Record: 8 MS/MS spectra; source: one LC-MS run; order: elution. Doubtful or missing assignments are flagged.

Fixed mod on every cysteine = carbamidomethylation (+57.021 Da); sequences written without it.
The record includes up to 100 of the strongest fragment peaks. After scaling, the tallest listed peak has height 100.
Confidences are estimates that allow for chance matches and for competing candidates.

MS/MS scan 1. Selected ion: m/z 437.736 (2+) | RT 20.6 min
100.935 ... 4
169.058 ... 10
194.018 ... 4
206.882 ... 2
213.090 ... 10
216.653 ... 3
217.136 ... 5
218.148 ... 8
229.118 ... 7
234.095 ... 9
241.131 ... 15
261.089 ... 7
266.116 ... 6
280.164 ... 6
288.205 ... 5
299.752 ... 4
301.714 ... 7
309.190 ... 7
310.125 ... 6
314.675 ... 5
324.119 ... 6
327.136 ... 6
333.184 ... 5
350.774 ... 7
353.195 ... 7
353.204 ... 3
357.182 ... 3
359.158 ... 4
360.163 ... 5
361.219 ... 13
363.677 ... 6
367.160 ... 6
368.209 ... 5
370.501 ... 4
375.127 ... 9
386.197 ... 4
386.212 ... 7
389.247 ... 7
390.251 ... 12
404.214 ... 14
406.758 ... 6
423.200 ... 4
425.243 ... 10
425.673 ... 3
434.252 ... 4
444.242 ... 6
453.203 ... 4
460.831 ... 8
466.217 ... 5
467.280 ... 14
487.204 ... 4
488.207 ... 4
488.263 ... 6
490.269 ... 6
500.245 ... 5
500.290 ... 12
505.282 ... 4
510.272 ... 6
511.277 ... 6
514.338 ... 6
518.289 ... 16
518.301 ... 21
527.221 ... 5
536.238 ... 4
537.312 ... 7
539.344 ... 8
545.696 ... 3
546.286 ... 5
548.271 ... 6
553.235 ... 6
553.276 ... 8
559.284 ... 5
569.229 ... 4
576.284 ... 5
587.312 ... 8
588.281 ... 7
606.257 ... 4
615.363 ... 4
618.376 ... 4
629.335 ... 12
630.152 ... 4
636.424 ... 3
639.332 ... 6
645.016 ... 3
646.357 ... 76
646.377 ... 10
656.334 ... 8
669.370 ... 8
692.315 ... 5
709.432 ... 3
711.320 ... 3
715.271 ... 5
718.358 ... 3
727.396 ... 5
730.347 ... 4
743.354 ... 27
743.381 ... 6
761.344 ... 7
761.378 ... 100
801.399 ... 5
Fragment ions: y2+ +LR at 288.205, y3+ +T at 389.247, y4+ +E at 518.289, y5+ +Q at 646.357, y6+ +D at 761.378, b2+ +LD at 229.118, b3+ +Q at 357.182, y4-H2O+ at 500.290, y5-NH3+ at 629.335, y5-H2O++ at 314.675, y6-H2O+ at 743.381, int QET at 359.158
First choice: LDQETLR
Reliability: very likely, 95%
Modifications: none | Chemical formula: C36H63N11O14 | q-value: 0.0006 | Source protein: Ras-related protein Rab-32 (RAB32, Q13637)

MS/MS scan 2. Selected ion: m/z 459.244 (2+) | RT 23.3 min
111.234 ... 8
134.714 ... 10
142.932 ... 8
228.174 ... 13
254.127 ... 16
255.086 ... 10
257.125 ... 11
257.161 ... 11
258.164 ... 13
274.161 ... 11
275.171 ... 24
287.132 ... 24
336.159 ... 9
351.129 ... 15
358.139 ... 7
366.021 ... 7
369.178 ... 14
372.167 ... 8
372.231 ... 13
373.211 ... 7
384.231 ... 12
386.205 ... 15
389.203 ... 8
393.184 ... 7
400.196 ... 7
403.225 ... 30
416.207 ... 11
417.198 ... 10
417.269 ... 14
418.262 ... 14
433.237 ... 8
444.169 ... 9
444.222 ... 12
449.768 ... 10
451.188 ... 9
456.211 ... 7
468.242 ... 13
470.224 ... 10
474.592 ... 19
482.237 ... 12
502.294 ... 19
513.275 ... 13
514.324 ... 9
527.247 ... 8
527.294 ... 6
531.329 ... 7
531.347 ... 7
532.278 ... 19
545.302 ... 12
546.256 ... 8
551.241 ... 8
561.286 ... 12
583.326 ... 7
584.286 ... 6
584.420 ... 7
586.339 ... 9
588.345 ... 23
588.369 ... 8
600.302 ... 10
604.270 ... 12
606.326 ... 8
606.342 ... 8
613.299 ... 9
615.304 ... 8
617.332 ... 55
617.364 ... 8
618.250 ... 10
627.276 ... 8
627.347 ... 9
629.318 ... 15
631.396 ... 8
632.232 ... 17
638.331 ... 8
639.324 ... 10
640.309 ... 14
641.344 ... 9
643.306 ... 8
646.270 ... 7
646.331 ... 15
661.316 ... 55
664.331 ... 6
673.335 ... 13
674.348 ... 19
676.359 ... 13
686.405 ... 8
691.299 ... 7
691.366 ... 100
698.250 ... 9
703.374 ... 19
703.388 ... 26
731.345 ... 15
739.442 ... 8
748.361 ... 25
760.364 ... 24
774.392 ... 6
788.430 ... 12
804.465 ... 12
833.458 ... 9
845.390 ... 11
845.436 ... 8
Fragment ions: none made
First choice: unassigned

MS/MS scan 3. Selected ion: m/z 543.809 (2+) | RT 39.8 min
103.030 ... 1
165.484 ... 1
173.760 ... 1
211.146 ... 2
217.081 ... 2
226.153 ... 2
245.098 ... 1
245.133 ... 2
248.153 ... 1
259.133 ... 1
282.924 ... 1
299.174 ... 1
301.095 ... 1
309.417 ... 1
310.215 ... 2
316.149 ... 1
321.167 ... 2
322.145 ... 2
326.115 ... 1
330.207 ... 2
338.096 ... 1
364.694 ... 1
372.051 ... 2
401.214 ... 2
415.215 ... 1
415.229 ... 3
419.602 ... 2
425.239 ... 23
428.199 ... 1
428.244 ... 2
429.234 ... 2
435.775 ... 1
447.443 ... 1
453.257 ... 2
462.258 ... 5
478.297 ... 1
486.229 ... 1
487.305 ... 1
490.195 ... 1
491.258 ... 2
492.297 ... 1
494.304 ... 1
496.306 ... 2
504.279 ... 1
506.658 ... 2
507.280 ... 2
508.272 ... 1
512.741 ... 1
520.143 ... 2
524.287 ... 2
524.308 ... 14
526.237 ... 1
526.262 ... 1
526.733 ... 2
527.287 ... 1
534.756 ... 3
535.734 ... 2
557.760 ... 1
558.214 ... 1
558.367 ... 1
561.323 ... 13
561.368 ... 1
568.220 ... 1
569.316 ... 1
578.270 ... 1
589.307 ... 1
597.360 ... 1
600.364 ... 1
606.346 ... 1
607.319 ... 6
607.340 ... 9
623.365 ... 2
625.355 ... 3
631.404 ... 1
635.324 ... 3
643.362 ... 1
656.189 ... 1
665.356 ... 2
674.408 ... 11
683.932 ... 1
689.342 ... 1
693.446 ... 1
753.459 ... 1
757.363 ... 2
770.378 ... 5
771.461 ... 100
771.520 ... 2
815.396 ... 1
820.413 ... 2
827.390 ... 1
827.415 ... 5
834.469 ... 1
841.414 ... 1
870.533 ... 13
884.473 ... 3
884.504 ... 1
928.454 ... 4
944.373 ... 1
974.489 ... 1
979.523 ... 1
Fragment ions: y4+ at 462.258, y5+ +V at 561.323, y6+ +L at 674.408, y7+ +P at 771.461, y8+ +V at 870.533, y8++ at 435.775, b2+ +SE at 217.081, b3+ +V at 316.149, b6+ +PLV at 625.355, y3-NH3+ at 330.207, y7-H2O+ at 753.459, b5-H2O+ at 508.272, b6-H2O+ at 607.340, a6+ at 597.360, int PL at 211.146, int PLVD at 425.239, int PLVDV at 524.308
First choice: SEVPLVDVTK
Reliability: near certain, 98%
Modifications: none | Chemical formula: C48H83N11O17 | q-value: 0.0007 | Source protein: Unconventional myosin-Ib (MYO1B, O43795)

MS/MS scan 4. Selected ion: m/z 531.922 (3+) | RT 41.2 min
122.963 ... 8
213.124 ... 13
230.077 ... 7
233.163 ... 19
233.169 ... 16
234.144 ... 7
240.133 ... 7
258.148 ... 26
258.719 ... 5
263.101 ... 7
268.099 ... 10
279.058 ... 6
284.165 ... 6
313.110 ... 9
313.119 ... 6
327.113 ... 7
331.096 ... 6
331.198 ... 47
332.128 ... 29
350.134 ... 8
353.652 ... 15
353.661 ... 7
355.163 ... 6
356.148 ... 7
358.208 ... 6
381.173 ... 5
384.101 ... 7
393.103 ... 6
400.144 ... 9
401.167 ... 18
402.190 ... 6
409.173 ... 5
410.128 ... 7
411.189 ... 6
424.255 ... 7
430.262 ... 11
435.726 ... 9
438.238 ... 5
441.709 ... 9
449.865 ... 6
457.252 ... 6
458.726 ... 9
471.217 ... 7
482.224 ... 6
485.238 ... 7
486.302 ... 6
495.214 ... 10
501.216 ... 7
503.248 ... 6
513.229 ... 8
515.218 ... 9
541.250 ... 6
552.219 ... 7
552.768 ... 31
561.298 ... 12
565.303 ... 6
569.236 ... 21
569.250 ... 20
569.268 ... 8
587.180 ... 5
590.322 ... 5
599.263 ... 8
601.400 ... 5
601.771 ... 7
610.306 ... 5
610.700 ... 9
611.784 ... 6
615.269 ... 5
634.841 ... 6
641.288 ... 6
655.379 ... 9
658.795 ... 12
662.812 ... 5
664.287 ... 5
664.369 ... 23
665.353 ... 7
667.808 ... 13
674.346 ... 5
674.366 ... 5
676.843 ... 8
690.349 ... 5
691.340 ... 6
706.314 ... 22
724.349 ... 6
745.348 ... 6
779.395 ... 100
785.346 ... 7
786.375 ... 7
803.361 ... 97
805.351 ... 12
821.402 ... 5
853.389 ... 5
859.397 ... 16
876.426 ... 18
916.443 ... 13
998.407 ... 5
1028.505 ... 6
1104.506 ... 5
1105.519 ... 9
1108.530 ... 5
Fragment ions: y3+ +CFR at 482.224, y4+ +S at 569.250, y5+ +H at 706.314, y5++ at 353.661, y6+ +P at 803.361, y6++ at 402.190, y7+ +L at 916.443, y7++ at 458.726, y9+ +TS at 1104.506, y9++ at 552.768, y4-NH3+ at 552.219, y6-H2O+ at 785.346, y10-NH3++ at 601.771, y11-NH3++ at 658.795, a2+ at 233.163
First choice: FLNDTSLPHSCFR
Reliability: near certain, 99%
Modifications: only the fixed ones | Chemical formula: C70H104N20O21S | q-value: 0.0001 | Source protein: Unconventional myosin-Ib (MYO1B, O43795)

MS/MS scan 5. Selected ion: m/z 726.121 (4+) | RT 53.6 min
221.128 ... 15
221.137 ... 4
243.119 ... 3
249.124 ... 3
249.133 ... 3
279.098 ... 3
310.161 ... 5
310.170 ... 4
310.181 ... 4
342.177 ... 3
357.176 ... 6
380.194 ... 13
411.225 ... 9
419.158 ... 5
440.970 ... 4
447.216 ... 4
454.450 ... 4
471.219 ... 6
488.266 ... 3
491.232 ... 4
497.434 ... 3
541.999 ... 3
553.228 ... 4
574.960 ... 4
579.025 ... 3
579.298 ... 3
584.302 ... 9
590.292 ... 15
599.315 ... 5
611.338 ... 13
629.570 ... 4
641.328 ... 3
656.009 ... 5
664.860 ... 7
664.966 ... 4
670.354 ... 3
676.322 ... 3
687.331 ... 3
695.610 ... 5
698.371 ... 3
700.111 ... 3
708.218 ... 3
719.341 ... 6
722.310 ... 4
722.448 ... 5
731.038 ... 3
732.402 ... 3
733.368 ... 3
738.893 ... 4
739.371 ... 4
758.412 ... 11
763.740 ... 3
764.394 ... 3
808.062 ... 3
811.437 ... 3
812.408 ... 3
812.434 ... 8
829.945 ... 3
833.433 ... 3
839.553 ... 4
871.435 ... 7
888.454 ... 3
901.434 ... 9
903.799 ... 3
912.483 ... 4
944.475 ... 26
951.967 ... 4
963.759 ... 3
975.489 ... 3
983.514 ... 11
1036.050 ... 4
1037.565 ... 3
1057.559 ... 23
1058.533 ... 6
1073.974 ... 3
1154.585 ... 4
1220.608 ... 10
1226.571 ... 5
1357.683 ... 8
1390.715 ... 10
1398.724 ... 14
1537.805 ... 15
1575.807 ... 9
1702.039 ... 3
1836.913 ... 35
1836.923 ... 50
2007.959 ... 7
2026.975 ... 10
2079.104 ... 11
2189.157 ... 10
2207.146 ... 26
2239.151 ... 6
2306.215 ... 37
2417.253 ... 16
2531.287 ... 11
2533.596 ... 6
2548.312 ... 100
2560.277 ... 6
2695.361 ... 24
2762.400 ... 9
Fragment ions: none made
First choice: none found

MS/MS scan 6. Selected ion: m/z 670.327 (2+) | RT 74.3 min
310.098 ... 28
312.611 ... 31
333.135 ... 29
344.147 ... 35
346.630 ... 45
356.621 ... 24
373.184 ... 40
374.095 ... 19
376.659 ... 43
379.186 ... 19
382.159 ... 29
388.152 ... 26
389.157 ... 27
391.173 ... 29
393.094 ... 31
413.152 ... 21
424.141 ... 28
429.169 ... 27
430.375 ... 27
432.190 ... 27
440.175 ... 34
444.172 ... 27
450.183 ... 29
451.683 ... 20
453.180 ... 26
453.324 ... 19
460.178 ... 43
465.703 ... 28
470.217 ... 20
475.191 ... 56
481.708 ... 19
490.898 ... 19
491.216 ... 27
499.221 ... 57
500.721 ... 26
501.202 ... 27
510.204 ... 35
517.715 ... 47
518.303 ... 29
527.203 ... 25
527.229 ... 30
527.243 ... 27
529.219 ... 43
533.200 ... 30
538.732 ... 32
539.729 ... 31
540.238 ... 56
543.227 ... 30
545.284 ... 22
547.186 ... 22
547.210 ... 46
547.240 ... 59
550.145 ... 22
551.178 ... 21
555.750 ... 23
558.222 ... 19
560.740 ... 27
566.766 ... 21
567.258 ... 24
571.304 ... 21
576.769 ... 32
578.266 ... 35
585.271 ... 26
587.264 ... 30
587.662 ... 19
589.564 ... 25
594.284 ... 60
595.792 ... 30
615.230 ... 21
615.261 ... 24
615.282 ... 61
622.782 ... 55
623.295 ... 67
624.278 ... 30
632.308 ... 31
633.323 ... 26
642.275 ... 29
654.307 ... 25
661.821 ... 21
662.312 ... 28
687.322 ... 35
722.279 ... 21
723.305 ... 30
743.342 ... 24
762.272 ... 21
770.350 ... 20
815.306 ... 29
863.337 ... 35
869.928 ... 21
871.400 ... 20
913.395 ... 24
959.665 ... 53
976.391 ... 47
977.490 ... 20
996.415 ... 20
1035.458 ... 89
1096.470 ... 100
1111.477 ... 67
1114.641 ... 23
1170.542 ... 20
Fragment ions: none made
First choice: not identified

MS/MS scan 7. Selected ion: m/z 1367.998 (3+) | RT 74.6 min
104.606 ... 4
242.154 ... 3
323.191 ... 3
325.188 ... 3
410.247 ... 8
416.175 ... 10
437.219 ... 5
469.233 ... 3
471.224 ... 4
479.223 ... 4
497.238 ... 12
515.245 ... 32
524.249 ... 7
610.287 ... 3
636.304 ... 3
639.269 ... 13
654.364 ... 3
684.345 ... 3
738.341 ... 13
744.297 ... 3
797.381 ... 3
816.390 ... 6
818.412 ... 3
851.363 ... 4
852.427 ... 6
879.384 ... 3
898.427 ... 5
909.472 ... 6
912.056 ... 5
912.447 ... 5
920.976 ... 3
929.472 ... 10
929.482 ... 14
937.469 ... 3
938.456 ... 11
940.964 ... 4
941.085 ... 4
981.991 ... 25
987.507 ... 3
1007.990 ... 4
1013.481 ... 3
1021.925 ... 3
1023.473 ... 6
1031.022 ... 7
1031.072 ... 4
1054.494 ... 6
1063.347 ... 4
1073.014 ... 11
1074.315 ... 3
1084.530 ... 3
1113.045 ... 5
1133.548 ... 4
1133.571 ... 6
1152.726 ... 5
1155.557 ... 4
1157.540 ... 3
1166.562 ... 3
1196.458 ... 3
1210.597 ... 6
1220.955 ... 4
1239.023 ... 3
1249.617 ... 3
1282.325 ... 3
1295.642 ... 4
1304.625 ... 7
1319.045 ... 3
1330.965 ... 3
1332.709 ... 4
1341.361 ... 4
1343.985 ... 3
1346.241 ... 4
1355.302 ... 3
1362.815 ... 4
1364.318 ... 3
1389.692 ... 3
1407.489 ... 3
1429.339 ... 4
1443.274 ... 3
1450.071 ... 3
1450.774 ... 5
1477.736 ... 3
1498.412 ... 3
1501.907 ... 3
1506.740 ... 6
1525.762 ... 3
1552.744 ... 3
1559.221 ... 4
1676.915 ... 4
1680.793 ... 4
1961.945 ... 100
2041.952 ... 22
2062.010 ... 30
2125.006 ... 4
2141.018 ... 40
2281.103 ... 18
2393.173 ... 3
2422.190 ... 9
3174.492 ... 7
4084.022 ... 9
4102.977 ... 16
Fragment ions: y3+ +DFR at 437.219, y4+ +S at 524.249, y5+ +D at 639.269, y6+ +V at 738.341, y8+ +SL at 938.456, y10+ +ID at 1166.562, y15+ at 1680.793, y18+ +PAI at 1961.945, y19++ +V at 1031.022, y21+ +GY at 2281.103, b4+ at 416.175, b5+ +V at 515.245, b8+ +PGF at 816.390, b9+ +I at 929.472, b11+ +GF at 1133.571, b15+ at 1506.740, b20+ at 2041.952, b21+ +V at 2141.018, b24+ +PAI at 2422.190, b5-H2O+ at 497.238, b9-NH3+ at 912.447
First choice: EQGTVPGFIGFGTSQSDLGYVPAIQGAEEIDSLVDSDFR
Reliability: very likely, 90%
Modifications: none | Chemical formula: C181H273N45O64 | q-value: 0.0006 | Source protein: E3 ubiquitin-protein ligase listerin (LTN1, O94822)

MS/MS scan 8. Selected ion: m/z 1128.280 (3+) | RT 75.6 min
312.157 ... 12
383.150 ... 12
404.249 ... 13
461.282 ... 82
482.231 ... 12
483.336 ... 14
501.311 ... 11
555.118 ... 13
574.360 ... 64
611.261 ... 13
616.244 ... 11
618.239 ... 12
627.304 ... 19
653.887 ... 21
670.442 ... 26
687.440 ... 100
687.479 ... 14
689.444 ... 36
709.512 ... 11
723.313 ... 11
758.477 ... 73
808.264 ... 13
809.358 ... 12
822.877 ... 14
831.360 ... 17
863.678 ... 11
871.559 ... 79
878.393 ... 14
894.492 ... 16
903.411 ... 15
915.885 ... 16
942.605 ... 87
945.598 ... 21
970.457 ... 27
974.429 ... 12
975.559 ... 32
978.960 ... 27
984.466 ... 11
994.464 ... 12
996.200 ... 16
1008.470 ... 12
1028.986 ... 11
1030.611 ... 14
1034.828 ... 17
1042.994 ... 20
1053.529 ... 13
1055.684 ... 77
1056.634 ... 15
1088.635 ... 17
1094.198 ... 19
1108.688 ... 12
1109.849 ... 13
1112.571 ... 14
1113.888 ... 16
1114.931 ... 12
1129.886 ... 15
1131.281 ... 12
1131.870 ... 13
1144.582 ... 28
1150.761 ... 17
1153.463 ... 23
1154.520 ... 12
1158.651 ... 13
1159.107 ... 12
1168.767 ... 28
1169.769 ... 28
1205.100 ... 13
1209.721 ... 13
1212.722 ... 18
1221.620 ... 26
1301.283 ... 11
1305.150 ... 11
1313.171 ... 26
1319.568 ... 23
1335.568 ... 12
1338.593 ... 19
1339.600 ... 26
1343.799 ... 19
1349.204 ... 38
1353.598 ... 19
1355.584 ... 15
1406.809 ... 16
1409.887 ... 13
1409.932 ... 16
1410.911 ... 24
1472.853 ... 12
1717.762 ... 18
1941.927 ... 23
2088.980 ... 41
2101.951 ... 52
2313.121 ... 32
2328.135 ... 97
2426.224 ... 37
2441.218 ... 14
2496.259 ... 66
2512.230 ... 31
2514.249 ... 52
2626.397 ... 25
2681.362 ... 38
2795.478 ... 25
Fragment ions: y4+ at 404.249, y6+ +LG at 574.360, y7+ +I at 687.440, y8+ +A at 758.477, y9+ +L at 871.559, y10+ +A at 942.605, y11+ +L at 1055.684, y12+ +L at 1168.767, y15+ +GAL at 1409.887, b5+ at 616.244, b9+ at 1153.463, b11+ +TV at 1353.598, b19+ at 2101.951, b21+ +LL at 2328.135, b22+ +L at 2441.218, b23+ +A at 2512.230, y12-H2O+ at 1150.761, y22-NH3++ at 1056.634, b11-H2O+ at 1335.568, y12+ isotope at 1169.769
First choice: MYSSFQVM[Oxidation]YTVGYSLSLGALLLALAILGGLSK
Reliability: very likely, 90%
Modifications: oxidation on M8 | Chemical formula: C157H252N34O44S2 | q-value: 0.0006 | Source protein: Glucagon receptor (GCGR, P47871)

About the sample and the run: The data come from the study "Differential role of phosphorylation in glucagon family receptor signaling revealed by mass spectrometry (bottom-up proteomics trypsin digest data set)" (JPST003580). Sample origin: Homo sapiens. The sample: strain: FreeStyle 293-F; material: cells; treatment: glucagon (1-29); dose: 1 µM; time: 10 min. Protein cleavage by trypsin.